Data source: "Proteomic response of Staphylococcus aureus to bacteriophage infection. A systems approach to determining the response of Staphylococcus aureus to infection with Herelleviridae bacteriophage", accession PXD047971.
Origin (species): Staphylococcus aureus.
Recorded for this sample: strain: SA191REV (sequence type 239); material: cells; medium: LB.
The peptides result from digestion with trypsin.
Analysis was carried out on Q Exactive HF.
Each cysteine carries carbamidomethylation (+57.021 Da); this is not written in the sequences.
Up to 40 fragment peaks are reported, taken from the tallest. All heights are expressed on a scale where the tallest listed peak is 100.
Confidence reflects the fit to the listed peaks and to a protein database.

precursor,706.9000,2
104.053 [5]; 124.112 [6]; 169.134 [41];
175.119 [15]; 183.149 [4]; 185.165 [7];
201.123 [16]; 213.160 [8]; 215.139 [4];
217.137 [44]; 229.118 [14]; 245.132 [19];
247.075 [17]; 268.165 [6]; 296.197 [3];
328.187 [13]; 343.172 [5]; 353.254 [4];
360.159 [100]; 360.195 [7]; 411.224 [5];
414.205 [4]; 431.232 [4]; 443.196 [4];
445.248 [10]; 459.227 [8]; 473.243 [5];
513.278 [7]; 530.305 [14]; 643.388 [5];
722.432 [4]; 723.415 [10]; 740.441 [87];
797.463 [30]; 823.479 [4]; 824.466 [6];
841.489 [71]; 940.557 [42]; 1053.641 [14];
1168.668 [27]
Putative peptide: IMDLVTPIGLGQR 99%
Modifications: none
Chemical formula: C62H109N17O18S
Theoretical neutral mass: 1411.7857 Da
Precursor mass error: -0.2 ppm
Explained intensity: 84%
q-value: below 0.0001
Neutral mass: 1411.785 Da
Interpreted peaks: 175.119 = y1 +R, 360.195 = y3 +GQ, 530.305 = y5 +GL, 643.388 = y6 +I, 740.441 = y7 +P, 841.489 = y8 +T, 940.557 = y9 +V, 1053.641 = y10 +L, 1168.668 = y11 +D, 245.132 = b2 +IM, 360.159 = b3 +D, 473.243 = b4 +L, 343.172 = y3-NH3, 513.278 = y5-NH3, 723.415 = y7-NH3, 823.479 = y8-H2O, 824.466 = y8-NH3, 217.137 = a2, 445.248 = a4, 185.165 = int LV-CO, 201.123 = int VT, 213.160 = int LV, 229.118 = int DL, 247.075 = int MD, 268.165 = int PIG, 328.187 = int DLV, 459.227 = int MDLV, 104.053 = imm M